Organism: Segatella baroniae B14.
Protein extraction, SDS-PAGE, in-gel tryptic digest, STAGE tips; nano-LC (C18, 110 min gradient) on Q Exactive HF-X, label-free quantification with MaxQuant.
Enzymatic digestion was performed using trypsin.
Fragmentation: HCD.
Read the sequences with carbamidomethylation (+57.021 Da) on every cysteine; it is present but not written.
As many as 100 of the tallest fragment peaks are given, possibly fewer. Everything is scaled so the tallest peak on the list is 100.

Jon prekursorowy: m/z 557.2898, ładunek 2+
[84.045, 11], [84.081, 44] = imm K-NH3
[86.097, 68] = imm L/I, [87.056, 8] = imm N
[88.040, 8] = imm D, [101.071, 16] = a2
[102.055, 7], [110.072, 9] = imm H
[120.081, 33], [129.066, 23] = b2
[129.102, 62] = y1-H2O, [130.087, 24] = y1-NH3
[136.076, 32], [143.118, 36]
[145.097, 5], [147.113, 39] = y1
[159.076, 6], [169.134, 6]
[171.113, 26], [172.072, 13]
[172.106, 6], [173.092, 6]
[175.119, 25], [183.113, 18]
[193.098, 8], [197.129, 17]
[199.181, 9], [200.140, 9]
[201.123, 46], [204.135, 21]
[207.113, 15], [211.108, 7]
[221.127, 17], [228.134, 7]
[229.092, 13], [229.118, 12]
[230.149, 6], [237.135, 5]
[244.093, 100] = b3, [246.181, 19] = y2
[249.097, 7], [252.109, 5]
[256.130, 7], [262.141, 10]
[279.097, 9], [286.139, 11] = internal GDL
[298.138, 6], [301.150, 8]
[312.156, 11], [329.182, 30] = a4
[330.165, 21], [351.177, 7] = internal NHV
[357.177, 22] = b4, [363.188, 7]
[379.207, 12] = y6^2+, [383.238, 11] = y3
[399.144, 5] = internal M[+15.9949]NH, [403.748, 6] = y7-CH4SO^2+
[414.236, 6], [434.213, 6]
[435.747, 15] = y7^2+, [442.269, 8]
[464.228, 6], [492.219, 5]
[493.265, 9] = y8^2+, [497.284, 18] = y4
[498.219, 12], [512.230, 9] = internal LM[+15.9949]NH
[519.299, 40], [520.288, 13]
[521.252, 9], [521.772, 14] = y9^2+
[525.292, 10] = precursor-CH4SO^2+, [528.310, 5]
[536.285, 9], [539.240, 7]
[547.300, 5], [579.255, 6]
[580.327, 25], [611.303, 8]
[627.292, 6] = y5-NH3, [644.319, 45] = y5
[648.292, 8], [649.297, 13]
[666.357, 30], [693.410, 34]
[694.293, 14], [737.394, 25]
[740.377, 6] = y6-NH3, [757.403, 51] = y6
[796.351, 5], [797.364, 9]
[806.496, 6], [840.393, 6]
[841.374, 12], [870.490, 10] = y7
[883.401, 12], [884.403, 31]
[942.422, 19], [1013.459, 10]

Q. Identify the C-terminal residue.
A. K, that is, lysine.

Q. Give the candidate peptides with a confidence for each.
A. AGDLLM[+15.9949]NHVK
Probability: 0.99

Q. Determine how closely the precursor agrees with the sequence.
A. That is an error of +0.2 ppm, since the calculated m/z is 557.2897.

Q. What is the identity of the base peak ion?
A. The peak at m/z 244.093 comes from b3, that is, the first 3 residues (AGD), charge 1+.

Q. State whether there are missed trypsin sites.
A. Count: 0.